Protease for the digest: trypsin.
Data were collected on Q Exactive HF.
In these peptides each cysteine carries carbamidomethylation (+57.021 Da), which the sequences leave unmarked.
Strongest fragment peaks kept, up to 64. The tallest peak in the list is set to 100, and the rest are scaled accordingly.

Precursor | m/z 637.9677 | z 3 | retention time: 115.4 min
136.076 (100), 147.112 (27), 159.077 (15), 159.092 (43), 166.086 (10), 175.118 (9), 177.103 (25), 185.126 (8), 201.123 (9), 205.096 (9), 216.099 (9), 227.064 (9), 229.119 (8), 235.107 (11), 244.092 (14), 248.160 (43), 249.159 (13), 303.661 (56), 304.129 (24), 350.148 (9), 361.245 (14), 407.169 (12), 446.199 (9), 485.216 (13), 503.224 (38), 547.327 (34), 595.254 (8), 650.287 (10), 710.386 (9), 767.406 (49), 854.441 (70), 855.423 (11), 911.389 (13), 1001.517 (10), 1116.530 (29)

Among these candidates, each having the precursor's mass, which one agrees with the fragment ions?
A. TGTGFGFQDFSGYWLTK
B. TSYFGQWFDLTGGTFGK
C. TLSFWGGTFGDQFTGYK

Option A.

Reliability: firm
Ion assignments: y1 at 147.112; y2 at 248.160; y3 at 361.245; y4 at 547.327; y5 at 710.386; y6 at 767.406; y7 at 854.441; y8 at 1001.517; y9 at 1116.530; b2 at 159.077; b9 at 911.389; b5-H2O at 446.199; b6-H2O at 503.224; b7-H2O at 650.287; internal GF-CO at 177.103; internal GF at 205.096; internal GTG at 216.099; internal FS at 235.107; internal QD at 244.092; internal YW at 350.148; internal GYW at 407.169; imm Y at 136.076; imm W at 159.092